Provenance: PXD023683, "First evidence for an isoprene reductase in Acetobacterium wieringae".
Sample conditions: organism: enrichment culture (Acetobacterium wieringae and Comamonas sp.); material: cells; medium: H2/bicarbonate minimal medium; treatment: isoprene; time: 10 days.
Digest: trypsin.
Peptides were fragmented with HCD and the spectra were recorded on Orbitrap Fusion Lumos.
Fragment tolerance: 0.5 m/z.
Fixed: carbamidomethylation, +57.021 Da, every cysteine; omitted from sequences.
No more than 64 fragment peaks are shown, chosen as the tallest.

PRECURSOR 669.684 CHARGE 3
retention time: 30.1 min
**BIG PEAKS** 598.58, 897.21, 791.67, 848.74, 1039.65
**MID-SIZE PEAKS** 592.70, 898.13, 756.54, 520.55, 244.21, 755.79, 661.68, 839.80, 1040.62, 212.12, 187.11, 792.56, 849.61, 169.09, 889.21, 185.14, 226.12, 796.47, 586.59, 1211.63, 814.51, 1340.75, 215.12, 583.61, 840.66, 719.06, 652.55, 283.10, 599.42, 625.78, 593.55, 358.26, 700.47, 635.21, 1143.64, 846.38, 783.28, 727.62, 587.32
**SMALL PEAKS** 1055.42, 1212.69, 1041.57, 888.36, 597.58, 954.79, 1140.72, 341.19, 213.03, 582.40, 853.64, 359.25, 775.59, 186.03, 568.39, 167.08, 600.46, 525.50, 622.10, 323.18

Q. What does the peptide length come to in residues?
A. Length: 19 residues.

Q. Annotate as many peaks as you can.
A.
- a2, 187.11
- b2, 215.12
- y2-H2O, 226.12
- y2, 244.21
- y3, 358.26
- y9++, 520.55
- y5-H2O, 582.40
- y17+++, 598.58
- y13++, 727.62
- y14++, 755.79
- y15++, 791.67
- b8, 796.47
- y7, 814.51
- y16++, 848.74
- y17++, 897.21
- y18++, 954.79
- y9, 1039.65
- y9 13C, 1040.62
- y10, 1140.72
- y11, 1211.63
- y11 13C, 1212.69
- y12, 1340.75

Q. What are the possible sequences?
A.
#1 VDPNAGLEATPKDVIENPK (0.99)

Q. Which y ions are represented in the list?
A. y2, y3, y7, y9, y10, y11, y12, y13, y14, y15, y16, y17 and y18.

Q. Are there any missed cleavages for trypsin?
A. The number of missed sites is 1: after K12.

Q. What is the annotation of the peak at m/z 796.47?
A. Peak at m/z 796.47, assigned b8: the first 8 residues (VDPNAGLE), charge 1+.

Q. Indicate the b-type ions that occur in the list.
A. b2 and b8.